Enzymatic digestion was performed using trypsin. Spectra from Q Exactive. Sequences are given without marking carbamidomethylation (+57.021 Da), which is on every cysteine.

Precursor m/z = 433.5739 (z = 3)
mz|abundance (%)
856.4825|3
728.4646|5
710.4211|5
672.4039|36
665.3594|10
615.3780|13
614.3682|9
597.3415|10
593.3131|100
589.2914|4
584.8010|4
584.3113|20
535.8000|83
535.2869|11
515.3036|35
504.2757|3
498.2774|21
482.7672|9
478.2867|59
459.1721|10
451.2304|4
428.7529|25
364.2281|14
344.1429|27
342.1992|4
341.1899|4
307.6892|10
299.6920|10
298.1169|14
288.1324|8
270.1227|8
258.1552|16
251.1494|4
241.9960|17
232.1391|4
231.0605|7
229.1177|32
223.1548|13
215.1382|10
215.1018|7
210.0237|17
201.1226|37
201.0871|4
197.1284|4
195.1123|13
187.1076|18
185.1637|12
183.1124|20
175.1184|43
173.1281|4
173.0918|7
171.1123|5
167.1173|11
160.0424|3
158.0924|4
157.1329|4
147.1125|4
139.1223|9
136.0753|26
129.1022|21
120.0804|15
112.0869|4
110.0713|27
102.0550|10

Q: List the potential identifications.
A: LDDVEIVPSRR
Assignment confidence: almost certain
Competing matches: nothing close

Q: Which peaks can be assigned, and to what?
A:
- y1 +R, 175.12
- y4 +PSR, 515.30
- y4^2, 258.16
- y5 +V, 614.37
- y5^2, 307.69
- y6^2 +I, 364.23
- y7^2 +E, 428.75
- y8^2 +V, 478.29
- y9^2 +D, 535.80
- y10^2 +D, 593.31
- b2 +LD, 229.12
- b3 +D, 344.14
- y1-NH3, 158.09
- y4-NH3, 498.28
- y5-NH3, 597.34
- y10-H2O^2, 584.31
- y10-NH3^2, 584.80
- a2, 201.12
- int(DV-CO), 187.11
- int(VP), 197.13
- int(DV), 215.10
- int(DD), 231.06
- int(PSR), 341.19
- int(VEI), 342.20
- int(DDVE), 459.17
- imm E, 102.06
- imm R-NH3, 112.09

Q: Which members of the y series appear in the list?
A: y1, y4, y5, y6, y7, y8, y9 and y10.

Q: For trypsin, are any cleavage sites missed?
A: The peptide has 1, after R10.